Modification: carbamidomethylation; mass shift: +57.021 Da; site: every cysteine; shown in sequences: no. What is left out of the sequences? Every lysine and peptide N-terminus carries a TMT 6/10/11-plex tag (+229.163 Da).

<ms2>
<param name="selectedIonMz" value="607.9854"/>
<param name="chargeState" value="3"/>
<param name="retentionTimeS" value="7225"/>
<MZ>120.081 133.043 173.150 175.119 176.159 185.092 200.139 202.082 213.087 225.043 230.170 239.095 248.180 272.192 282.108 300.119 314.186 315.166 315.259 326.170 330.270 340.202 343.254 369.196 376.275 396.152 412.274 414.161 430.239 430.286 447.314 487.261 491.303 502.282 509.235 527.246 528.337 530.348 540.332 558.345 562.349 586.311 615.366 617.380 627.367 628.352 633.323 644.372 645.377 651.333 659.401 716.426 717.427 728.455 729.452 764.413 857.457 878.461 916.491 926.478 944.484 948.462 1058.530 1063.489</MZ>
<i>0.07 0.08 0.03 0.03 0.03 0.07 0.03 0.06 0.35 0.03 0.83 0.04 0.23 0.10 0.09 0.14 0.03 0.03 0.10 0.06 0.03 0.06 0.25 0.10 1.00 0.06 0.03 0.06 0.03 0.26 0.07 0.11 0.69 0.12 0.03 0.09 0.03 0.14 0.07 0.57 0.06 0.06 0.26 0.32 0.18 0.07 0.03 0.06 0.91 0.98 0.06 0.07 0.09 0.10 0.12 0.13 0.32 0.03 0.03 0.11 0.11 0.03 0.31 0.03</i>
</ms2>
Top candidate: LSQSPDSNLCDK
P(correct): 0.99
Calculated monoisotopic mass: 1820.9344 Da
Precursor mass error: -0.0 ppm
Intensity explained: 80%
Backbone bonds with an ion: 10 of 11
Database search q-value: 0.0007
Protein: Armadillo repeat-containing protein 8 (ARMC8, Q8IUR7)
Location: 652-663
Stretches of unproven order: P5-D6
Fragment matches: 376.275 (y1) | 651.333 (y3) | 645.377 (b4) | 230.170 (cleaved tag) | 491.303 (y2) | 558.345 (b3) | 213.087 (internal-PD) | 617.380 (a4) | 857.457 (b6) | 1058.530 (b8) | 430.286 (b2) | 343.254 (b1) | 627.367 (b4-18) | 530.348 (a3) | 300.119 (internal-SPD) | 764.413 (y4) | 926.478 (b7-18) | 944.484 (b7) | 315.259 (a1) | 282.108 (internal-SPD-18) | 527.246 (internal-PDSNL) | 133.043 (immonium C(cam)) | 540.332 (b3-18) | 628.352 (b4-17) | 185.092 (internal-SP) | 202.082 (internal-SN) | 326.170 (y3(2+)) | 414.161 (internal-PDSN) | 916.491 (a7) | 412.274 (b2-18) | 948.462 (y6-17) | 1063.489 (y7-17) | 315.166 (internal-SNL) | 878.461 (y5) | 633.323 (y3-18)

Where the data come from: The sample under study is from Homo sapiens. Sample conditions: material: lung tissue; clinical group: never-smoker lung adenocarcinoma without EGFR or ALK alteration; extract: tryptic peptides, high-pH reversed-phase fraction, global proteome; fraction: 12. Proteins were proteolysed with trypsin. Fragmentation: HCD; instrument: Q Exactive.